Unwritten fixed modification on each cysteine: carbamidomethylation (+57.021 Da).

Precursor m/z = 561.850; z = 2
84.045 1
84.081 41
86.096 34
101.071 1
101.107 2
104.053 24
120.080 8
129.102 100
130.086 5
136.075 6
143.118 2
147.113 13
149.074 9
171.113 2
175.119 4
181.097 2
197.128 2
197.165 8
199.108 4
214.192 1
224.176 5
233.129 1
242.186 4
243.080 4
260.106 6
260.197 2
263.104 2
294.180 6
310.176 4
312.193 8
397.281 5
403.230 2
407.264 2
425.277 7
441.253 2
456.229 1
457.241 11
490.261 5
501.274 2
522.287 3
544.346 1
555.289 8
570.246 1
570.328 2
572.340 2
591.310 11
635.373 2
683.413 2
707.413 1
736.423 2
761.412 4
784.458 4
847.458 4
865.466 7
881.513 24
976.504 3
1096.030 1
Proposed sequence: KIPTLIFYK, probability 99%
Monoisotopic mass: 1121.6849 Da | Cleavages seen: 7 of 8 | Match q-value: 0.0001 | Precursor neutral mass: 1121.685 Da | Order taken from the database: K1-I2
Fragment assignments:
- 147.113: y1
- 310.176: y2
- 457.241: y3
- 570.328: y4
- 683.413: y5
- 784.458: y6
- 881.513: y7
- 441.253: y7(2+)
- 242.186: b2
- 407.264: b7(2+)
- 129.102: y1-H2O
- 130.086: y1-NH3
- 224.176: b2-H2O
- 101.107: a1
- 214.192: a2
- 294.180: internal IPT-H2O
- 312.193: internal IPT
- 425.277: internal IPTL
- 572.340: internal PTLIF
- 84.081: K-NH3 immonium
- 86.096: L/I immonium
- 120.080: F immonium
- 136.075: Y immonium
Further peaks fit a co-eluting peptide: MQETLDFIK, 2+, precursor 562.79. Ions: b2 260.106, y2 260.197, y4 522.287, y5 635.373, y6 736.423, y7 865.466

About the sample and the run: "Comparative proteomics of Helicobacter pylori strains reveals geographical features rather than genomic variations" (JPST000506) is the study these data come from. Sample conditions: organism: Helicobacter pylori. The peptides result from digestion with trypsin.